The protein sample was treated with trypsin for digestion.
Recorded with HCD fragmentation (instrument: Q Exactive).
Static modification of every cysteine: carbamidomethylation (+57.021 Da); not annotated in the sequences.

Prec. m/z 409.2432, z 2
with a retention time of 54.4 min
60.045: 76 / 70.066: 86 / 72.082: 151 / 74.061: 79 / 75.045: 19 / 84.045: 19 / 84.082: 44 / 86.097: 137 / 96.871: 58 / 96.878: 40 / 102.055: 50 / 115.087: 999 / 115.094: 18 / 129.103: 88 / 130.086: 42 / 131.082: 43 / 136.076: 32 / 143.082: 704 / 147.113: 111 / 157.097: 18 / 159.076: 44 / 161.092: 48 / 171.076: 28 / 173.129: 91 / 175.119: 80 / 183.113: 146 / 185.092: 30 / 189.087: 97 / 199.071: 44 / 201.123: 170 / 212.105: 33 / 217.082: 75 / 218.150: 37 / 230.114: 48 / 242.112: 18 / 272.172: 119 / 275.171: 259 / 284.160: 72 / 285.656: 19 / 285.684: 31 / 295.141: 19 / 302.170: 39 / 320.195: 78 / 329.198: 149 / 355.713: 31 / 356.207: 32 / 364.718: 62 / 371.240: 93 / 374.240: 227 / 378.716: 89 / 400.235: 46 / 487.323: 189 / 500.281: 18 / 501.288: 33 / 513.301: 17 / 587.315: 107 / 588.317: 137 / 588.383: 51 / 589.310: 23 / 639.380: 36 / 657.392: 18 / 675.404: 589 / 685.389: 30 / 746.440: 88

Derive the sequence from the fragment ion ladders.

Precursor at m/z 409.2432 and 2+, hence neutral mass 816.472 Da.

In the y series, reading runs from the C-terminus and begins at water plus a proton (19.018):
y1 147.113: +128.095 = K
y2 218.150: +71.037 = A
y3 275.171: +57.021 = G
y4 374.240: +99.069 = V
y5 487.323: +113.083 = L/I
y7 675.404: +188.081 = maybe G + M, or S + T; order not shown
y8 746.440: +71.036 = A
Final y -> MH+: 71.04 = A

b series, N-terminal residue first, counted from a proton (1.007):
b2 143.082: +142.075 = perhaps A + A
b3 230.114: +87.032 = S

Across the two ladders, b 230.114 to the complement of y 487.323: 101.05 = T

The assignment is AASTLVGAK, and calculation gives its mass as 816.471 Da. Note that the steps do not separate L from I.

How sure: 99%
Matched peaks: y(1) (147.11); y(2) (218.15); y(3) (275.17); y(4) (374.24); y(5) (487.32); y(7) (675.40); y(8) (746.44); b(2) (143.08); b(3) (230.11); y(1)-H2O (129.10); y(1)-NH3 (130.09); y(2)-NH3 (201.12); y(6)-H2O 2+ (285.68); y(7)-H2O (657.39); y(7)-H2O 2+ (329.20); y(8)-H2O 2+ (364.72); b(3)-H2O (212.11); a(2) (115.09); p-H2O 2+ (400.24); internal AS-CO (131.08); internal VG (157.10); internal AS (159.08); internal ST-CO (161.09); internal ST-H2O (171.08); internal ST (189.09); internal STL-H2O (284.16); internal STL (302.17); S immonium (60.05); V immonium (72.08); T immonium (74.06); K-NH3 immonium (84.08); L/I immonium (86.10)